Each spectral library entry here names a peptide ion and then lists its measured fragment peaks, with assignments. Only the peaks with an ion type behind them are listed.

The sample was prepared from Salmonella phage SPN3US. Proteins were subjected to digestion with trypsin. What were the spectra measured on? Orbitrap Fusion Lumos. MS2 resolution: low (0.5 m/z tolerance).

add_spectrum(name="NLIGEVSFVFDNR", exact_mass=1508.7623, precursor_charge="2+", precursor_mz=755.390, mzs=[120.2, 175.2, 200.2, 228.2, 289.3, 323.3, 341.2, 399.2, 404.3, 533.3, 551.3, 650.3, 713.5, 746.5, 797.5, 884.5, 983.5, 1169.5, 1282.6], intensities=[1.000, 0.383, 0.866, 0.696, 0.340, 0.216, 0.566, 0.291, 0.323, 0.250, 0.315, 0.258, 0.281, 0.366, 0.289, 0.627, 0.347, 0.687, 0.240], annotation=["imm F", "y(1)", "a(2)", "b(2)", "y(2)", "b(3)-18", "b(3)", "y(6)^2", "y(3)", "y(4)-18", "y(4)", "y(5)", "b(7)", "p-18^2", "y(6)", "y(7)", "y(8)", "y(10)", "y(11)"])
Assignment confidence: 0.99

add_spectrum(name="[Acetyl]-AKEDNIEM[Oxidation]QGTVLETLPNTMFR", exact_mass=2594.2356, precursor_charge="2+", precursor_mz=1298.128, mzs=[158.1, 175.2, 224.2, 242.2, 305.2, 371.1, 453.3, 468.3, 486.3, 582.3, 583.2, 600.4, 668.3, 685.5, 695.4, 696.3, 713.3, 747.4, 765.4, 979.5, 1108.6, 1221.5], intensities=[0.226, 0.385, 0.159, 0.157, 0.145, 0.187, 0.133, 0.358, 0.171, 0.156, 0.284, 0.224, 0.253, 0.177, 0.142, 0.164, 0.202, 0.237, 1.000, 0.438, 0.182, 0.171], annotation=["y(1)-17", "y(1)", "b(2)-18", "b(2)", "y(2)-17", "b(3)", "y(3)", "b(4)-18", "b(4)", "b(5)-18", "b(5)-17", "b(5)", "y(5)", "a(6)", "b(6)-18", "b(6)-17", "b(6)", "y(6)-18", "y(6)", "y(8)", "y(9)", "y(10)"])
Assignment confidence: 0.98

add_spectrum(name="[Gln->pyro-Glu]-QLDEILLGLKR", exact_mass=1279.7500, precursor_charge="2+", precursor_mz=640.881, mzs=[175.2, 197.2, 225.2, 286.2, 293.9, 303.3, 312.2, 340.2, 350.3, 407.0, 416.4, 441.3, 451.2, 456.3, 469.2, 470.2, 471.4, 473.4, 474.3, 528.9, 554.3, 564.3, 569.4, 582.3, 583.3, 586.4, 587.4, 631.9, 682.5, 695.4, 696.3, 699.5, 700.4, 812.6, 813.6, 941.6, 1056.6], intensities=[0.174, 0.085, 0.080, 0.021, 0.036, 0.088, 0.050, 0.290, 0.072, 0.112, 0.066, 0.107, 0.085, 0.036, 0.623, 0.021, 0.131, 0.731, 0.039, 0.085, 0.186, 0.052, 0.032, 0.414, 0.036, 0.729, 0.045, 0.059, 0.037, 0.111, 0.011, 1.000, 0.065, 0.213, 0.022, 0.043, 0.032], annotation=["y(1)", "a(2)", "b(2)", "y(2)-17", "y(5)^2", "y(2)", "a(3)", "b(3)", "y(6)^2", "y(7)^2", "y(3)", "a(4)", "b(4)-18", "y(4)-17", "b(4)", "b(4) iso1", "y(8)^2", "y(4)", "y(4) iso1", "y(9)^2", "a(5) or b(10)^2", "b(5)-18", "y(5)-17", "b(5)", "b(5) iso1", "y(5)", "y(5) iso1", "p-18^2", "y(6)-17", "b(6)", "b(6) iso1", "y(6)", "y(6) iso1", "y(7)", "y(7) iso1", "y(8)", "y(9)"])
Assignment confidence: 0.99

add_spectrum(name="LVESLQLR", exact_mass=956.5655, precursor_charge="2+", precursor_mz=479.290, mzs=[175.1, 185.2, 213.2, 271.2, 288.2, 342.2, 399.3, 416.4, 529.3, 616.4, 617.4, 727.5, 745.4, 746.4, 844.5, 845.4], intensities=[0.090, 0.708, 0.206, 0.023, 0.042, 0.021, 0.032, 0.076, 0.063, 0.317, 0.023, 0.101, 1.000, 0.066, 0.145, 0.020], annotation=["y(1)", "a(2)", "b(2)", "y(2)-17", "y(2)", "b(3)", "y(3)-17", "y(3)", "y(4)", "y(5)", "y(5) iso1", "y(6)-18", "y(6)", "y(6) iso1", "y(7)", "y(7) iso1"])
Assignment confidence: 0.99